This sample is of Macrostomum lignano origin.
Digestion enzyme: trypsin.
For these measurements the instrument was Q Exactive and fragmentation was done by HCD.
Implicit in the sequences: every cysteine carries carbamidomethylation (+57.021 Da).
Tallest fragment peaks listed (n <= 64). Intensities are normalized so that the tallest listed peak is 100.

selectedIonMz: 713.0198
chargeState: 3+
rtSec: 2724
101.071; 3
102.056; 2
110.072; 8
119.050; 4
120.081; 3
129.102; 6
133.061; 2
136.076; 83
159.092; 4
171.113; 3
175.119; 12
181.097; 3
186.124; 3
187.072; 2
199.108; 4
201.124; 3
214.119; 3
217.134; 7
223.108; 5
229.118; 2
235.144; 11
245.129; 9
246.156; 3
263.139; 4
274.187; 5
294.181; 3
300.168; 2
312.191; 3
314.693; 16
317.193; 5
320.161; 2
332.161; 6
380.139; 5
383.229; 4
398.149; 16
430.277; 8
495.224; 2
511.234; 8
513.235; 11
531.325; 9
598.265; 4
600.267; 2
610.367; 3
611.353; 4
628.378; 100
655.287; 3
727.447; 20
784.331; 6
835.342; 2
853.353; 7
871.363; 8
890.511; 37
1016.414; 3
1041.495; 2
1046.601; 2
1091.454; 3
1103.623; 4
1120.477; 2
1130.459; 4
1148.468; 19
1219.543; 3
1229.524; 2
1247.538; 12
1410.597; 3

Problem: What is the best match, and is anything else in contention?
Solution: {"EMHISGESYGGVYVPTLAAR": 0.99}

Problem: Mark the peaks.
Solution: 102.056 (a1); 110.072 (immonium H); 136.076 (immonium Y); 171.113 (int. PT-CO); 175.119 (y1); 181.097 (int. PT-H2O); 187.072 (int. GE); 199.108 (int. PT); 201.124 (int. IS); 214.119 (int. GGV); 235.144 (int. VY-CO); 246.156 (y2); 263.139 (int. VY); 294.181 (int. PTL-H2O); 300.168 (y3-NH3); 312.191 (int. PTL); 314.693 (y6++); 317.193 (y3); 320.161 (int. GVY); 380.139 (b3-H2O); 383.229 (int. PTLA); 398.149 (b3); 430.277 (y4); 511.234 (b4); 531.325 (y5); 598.265 (b5); 610.367 (y6-H2O); 611.353 (y6-NH3); 628.378 (y6); 655.287 (b6); 727.447 (y7); 784.331 (b7); 853.353 (b8-H2O); 871.363 (b8); 890.511 (y8); 1016.414 (b9-H2O); 1046.601 (y10); 1091.454 (b10); 1103.623 (y11); 1120.477 (a11); 1130.459 (b11-H2O); 1148.468 (b11); 1219.543 (a12); 1229.524 (b12-H2O); 1247.538 (b12); 1410.597 (b13)

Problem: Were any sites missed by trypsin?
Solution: No.